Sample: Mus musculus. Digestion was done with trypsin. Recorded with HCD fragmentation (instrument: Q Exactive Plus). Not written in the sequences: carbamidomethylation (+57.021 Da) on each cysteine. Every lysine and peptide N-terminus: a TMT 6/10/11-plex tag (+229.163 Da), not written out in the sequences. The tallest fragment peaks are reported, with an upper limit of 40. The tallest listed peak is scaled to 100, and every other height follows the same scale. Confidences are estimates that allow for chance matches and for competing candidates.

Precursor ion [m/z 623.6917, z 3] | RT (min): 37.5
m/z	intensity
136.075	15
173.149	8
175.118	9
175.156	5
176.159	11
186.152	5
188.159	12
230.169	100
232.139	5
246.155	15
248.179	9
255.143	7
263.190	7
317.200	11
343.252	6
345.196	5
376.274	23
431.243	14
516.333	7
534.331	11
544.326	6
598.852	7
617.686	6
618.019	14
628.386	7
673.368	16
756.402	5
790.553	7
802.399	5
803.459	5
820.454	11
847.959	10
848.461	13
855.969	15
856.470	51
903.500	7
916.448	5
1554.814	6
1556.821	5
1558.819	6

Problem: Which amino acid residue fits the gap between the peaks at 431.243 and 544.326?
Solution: The match is leucine or isoleucine (L/I): gap 113.083, residue mass 113.084.

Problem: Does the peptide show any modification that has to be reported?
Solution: No, nothing to report.

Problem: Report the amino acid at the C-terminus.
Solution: K (lysine).

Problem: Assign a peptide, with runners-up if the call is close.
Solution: SNLEENYGKK 99%

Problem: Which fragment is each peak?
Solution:
- 136.075: Imm-Y
- 230.169: cleaved tag
- 317.200: b1
- 376.274: y1
- 431.243: b2
- 516.333: a3
- 534.331: y5++
- 544.326: b3
- 598.852: y6++
- 617.686: precursor-H2O+++
- 618.019: precursor-NH3+++
- 673.368: b4
- 790.553: y3
- 916.448: b6

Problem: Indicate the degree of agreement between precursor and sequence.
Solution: Calculation gives m/z 623.6943, hence an error of -4.2 ppm.

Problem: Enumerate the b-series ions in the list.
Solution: b1, b2, b3, b4 and b6.

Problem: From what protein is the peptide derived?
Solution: Interferon-induced very large GTPase 1 (Gvin1, Q80SU7), residues 2393 to 2402.

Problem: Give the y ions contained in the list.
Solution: y1, y3, y5 and y6.